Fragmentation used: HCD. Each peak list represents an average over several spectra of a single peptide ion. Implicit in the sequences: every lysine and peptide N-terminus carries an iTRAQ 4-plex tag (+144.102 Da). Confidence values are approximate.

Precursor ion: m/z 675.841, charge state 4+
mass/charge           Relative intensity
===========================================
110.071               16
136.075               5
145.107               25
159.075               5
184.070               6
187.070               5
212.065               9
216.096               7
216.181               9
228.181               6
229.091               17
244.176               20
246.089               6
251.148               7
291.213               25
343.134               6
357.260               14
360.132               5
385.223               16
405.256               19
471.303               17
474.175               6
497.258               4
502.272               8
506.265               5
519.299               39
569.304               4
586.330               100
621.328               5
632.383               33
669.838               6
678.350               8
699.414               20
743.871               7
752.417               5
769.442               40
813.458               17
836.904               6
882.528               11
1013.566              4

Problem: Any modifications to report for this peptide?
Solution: No modifications to list.

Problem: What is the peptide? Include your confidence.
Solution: VINDLNNTGEMNNNMIHLNNK
Match probability: 0.99

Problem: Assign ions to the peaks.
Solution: H immonium (110.07); intact tag (145.11); internal TG (159.08); internal GE (187.07); internal NT (216.10); a1 (216.18); internal NN (229.09); b1 (244.18); internal MN (246.09); internal IH (251.15); y1 (291.21); internal NNN (343.13); b2 (357.26); internal MNN (360.13); y5^2 (385.22); y2 (405.26); b3 (471.30); internal MNNN (474.18); y3-17 (502.27); y3 (519.30); b4-17 (569.30); b4 (586.33); y9^2 (621.33); y4 (632.38); y10-17^2 (669.84); y10^2 (678.35); b5 (699.41); y11^2 (743.87); y5-17 (752.42); y5 (769.44); b6 (813.46); y13^2 (836.90); y6 (882.53); y7 (1013.57)

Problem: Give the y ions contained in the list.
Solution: y1, y2, y3, y4, y5, y6, y7, y9, y10, y11 and y13.

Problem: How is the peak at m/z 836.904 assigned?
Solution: The peak at m/z 836.904 is y13^2: the last 13 residues (GEMNNNMIHLNNK), charge 2+.

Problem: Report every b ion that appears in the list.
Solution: b1, b2, b3, b4, b5 and b6.